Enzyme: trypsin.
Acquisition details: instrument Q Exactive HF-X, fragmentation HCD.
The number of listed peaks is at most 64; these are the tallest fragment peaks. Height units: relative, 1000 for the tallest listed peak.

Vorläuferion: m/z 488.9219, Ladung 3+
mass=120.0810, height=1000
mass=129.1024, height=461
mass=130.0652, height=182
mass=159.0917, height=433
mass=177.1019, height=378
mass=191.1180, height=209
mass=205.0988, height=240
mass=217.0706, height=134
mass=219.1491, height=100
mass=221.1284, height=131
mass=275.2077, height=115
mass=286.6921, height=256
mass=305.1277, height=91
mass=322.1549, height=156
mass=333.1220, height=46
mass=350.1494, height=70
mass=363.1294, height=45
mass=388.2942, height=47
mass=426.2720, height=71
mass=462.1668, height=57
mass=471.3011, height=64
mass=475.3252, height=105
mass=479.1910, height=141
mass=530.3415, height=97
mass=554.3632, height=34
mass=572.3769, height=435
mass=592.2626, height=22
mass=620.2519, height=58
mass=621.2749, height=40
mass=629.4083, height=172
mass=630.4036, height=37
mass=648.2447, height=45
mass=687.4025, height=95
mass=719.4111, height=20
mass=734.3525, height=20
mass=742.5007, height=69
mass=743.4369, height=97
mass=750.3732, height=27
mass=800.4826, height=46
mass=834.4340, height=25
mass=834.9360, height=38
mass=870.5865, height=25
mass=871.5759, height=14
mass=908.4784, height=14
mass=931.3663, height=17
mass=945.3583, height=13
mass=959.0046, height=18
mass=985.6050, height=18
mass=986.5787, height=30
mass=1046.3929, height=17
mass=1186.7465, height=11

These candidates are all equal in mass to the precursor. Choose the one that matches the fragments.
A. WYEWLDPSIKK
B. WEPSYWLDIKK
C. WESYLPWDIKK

WYEWLDPSIKK, choice A. Matched b and y ions by option: 10 for A, 2 for B and 2 for C.

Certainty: 99%
Peak assignments:
129.1024	y1-H2O
572.3769	y5
159.0917	imm. W
286.6921	y5 2+
322.1549	a2
479.1910	b3
275.2077	y2
475.3252	y4
687.4025	y6
426.2720	internal PSIK
350.1494	b2
388.2942	y3
800.4826	y7
554.3632	y5-H2O
986.5787	y8